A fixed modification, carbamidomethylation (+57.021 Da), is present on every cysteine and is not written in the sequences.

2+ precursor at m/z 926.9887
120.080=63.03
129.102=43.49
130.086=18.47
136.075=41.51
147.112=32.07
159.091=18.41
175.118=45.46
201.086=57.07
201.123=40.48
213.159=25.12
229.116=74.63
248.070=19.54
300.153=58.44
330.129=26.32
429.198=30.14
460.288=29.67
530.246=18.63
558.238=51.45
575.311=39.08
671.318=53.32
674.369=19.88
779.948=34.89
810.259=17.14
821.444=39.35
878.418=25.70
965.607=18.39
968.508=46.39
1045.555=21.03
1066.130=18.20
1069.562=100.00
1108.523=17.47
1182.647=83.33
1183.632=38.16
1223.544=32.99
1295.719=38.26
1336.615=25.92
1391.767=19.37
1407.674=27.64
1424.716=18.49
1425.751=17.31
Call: DLAEELLTFFVDQGKK [very strong, 99%]
Theoretical neutral mass: 1851.9618 Da
Bond coverage: 12 of 15
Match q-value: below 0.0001
Protein's organism: Marchantia polymorpha
Measured neutral mass: 1851.963 Da
Peak assignments:
- 120.080: Imm-F
- 129.102: y1-H2O
- 130.086: y1-NH3
- 147.112: y1
- 201.086: internal-AE
- 201.123: a2
- 229.116: b2
- 300.153: b3
- 330.129: internal-AEE
- 429.198: b4
- 460.288: y4
- 530.246: a5
- 558.238: b5
- 575.311: y5
- 671.318: b6
- 674.369: y6
- 821.444: y7
- 968.508: y8
- 1069.562: y9
- 1182.647: y10
- 1295.719: y11

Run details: Origin (species): Marchantia polymorpha. Recorded for this sample: run type: fraction series; material: thallus with rhizoids; pooled conditions: Tak-1, Tak-2, Mpfer-1, Mpmri-1; extract: strong cation exchange fractionation; fraction: SCX fraction 8. Proteins were cut into peptides with trypsin. Note that the data were acquired on Q Exactive Plus with HCD fragmentation.